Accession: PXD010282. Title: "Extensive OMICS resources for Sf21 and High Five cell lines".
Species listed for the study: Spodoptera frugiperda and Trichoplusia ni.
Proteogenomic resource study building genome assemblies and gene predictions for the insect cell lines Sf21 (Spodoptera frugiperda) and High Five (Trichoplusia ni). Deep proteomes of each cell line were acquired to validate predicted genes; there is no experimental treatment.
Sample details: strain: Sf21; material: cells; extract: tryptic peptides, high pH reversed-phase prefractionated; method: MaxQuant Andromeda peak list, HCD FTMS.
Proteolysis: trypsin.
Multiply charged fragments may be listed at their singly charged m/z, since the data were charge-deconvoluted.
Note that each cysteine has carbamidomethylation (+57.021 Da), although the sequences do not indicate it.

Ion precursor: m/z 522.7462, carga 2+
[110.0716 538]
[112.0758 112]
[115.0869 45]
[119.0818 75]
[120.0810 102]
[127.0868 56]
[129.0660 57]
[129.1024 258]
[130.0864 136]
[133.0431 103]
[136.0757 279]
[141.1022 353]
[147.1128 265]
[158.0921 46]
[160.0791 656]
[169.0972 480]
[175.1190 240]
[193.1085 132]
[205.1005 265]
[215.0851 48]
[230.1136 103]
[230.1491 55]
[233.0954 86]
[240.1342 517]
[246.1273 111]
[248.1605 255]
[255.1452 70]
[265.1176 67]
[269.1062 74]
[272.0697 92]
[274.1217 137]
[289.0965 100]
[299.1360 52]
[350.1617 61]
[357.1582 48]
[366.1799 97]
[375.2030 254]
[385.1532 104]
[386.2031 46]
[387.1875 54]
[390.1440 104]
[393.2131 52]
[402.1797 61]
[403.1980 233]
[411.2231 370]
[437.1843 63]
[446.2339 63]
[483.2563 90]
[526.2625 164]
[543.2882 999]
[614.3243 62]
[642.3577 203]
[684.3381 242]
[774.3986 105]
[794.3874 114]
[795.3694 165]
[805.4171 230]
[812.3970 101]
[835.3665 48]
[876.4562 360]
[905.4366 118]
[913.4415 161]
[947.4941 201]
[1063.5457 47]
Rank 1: MTQCIYTK
Est. probability: 0.99
Alternative assignments: nothing close
Molecular formula: C44H73N11O14S2 | Share of listed intensity explained: 29% | Backbone bonds with an ion: 6 of 7 | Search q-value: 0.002 | Neutral mass: 1043.478 Da
Peak annotations:
y3	411.2231
imm Y	136.0757
y1	147.1128
a2	205.1005
y1-H2O	129.1024
y2	248.1605
y5	684.3381
y6-NH3	795.3694
y7	913.4415
y1-NH3	130.0864
y6-H2O	794.3874
int. TQC	390.1440
imm C(cam)	133.0431
y6	812.3970
b2	233.0954
int. CIY	437.1843
int. QCI	402.1797
y2-H2O	230.1491
y3-H2O	393.2131
b2-H2O	215.0851